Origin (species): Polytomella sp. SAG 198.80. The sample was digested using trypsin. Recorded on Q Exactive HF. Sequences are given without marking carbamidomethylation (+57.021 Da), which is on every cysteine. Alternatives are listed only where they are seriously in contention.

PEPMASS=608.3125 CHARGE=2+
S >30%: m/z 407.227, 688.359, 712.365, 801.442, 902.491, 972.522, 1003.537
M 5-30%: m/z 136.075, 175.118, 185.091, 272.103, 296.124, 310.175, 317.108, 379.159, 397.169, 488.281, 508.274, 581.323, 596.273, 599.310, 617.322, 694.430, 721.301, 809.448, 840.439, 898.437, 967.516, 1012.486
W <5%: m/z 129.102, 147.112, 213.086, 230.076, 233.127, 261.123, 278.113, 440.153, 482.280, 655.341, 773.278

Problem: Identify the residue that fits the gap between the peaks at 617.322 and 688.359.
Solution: A residue mass of 71.037, that of alanine (A), matches the observed gap of 71.037.

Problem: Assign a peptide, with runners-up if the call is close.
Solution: DPTTLAEAIER
Probability correct: 99%
Alternative assignments: none in contention

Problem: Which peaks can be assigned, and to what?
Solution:
| m/z | ion |
|---|---|
| 175.118 | y1 |
| 488.281 | y4 |
| 617.322 | y5 |
| 688.359 | y6 |
| 801.442 | y7 |
| 902.491 | y8 |
| 1003.537 | y9 |
| 213.086 | b2 |
| 296.124 | b3-18 |
| 397.169 | b4-18 |
| 185.091 | a2 |

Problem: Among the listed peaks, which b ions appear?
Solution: b2.

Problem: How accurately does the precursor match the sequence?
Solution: Calculated m/z: 608.3144; error: -3.2 ppm.

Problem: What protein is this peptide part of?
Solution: 3-dehydroquinate synthase, chloroplastic (PPAR00522_LOCUS8480, A0A7S0UXJ1, Polytomella parva), residues 265 to 275.